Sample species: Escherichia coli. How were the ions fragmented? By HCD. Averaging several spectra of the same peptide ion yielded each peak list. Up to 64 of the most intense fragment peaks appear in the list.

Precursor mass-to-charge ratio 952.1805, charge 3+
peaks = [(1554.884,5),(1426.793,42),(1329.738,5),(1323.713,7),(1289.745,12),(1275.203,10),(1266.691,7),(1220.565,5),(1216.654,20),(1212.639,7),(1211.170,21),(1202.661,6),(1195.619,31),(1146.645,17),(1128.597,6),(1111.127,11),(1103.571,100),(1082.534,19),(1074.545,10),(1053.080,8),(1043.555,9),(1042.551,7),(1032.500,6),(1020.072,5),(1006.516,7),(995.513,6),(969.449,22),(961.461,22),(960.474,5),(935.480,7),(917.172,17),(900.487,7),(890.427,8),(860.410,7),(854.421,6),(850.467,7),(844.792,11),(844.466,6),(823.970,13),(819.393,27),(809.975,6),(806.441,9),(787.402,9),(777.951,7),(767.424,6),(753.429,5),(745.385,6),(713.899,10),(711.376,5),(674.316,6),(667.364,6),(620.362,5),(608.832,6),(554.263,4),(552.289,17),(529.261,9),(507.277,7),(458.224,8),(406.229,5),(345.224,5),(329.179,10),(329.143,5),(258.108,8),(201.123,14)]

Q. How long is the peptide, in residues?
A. Its length is 25 residues.

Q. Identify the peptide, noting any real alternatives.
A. SLQEAVM[+57.0215]EEIIKPILPAEWLTSATK
Posterior probability: 90%
Could also be: -

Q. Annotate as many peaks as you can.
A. b2 = 201.123; QE internal = 258.108; QEA internal = 329.143; b3 = 329.179; y4 = 406.229; b4 = 458.224; y5 = 507.277; b5 = 529.261; y10²⁺ = 552.289; y11²⁺ = 608.832; y6 = 620.362; y13²⁺ = 713.899; y14²⁺ = 777.951; y7 = 806.441; y8 = 935.480; y9 = 1006.516; y18²⁺ = 1020.072; y10 = 1103.571; y11 = 1216.654; y12 = 1329.738; y13 = 1426.793; y14 = 1554.884

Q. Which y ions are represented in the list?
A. y4, y5, y6, y7, y8, y9, y10, y11, y12, y13, y14 and y18.

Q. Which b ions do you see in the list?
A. b2, b3, b4 and b5.

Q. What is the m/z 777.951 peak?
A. The m/z 777.951 peak is y14²⁺, meaning the last 14 residues (KPILPAEWLTSATK), charge 2+.